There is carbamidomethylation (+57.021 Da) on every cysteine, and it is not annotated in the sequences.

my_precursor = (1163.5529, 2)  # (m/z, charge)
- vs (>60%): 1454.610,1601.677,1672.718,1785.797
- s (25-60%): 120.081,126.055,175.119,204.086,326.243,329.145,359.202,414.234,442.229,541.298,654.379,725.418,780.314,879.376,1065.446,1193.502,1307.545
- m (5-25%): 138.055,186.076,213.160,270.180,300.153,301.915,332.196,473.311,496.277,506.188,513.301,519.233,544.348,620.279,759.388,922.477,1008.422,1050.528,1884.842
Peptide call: AAEGLVLAFFNQGEVCTCPSR (0.99)
Formula: C100H156N28O32S2
Explained intensity: 80%
Cleavages seen: 16 of 20
Precursor neutral mass: 2325.091 Da
Order not shown by the fragments: A1-G4, P19-S20
Assignments: 120.081: imm F, 175.119: y(1), 213.160: internal LV, 270.180: internal GLV, 300.153: internal EGL, 326.243: internal LVL, 329.145: b(4), 332.196: internal LAF, 359.202: y(3), 414.234: a(5), 442.229: b(5), 513.301: a(6), 519.233: y(4), 541.298: b(6), 620.279: y(5), 654.379: b(7), 725.418: b(8), 780.314: y(6), 879.376: y(7), 1008.422: y(8), 1065.446: y(9), 1193.502: y(10), 1307.545: y(11), 1454.610: y(12), 1601.677: y(13), 1672.718: y(14), 1785.797: y(15)

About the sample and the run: Digestion was done with trypsin. Measured on Q Exactive HF.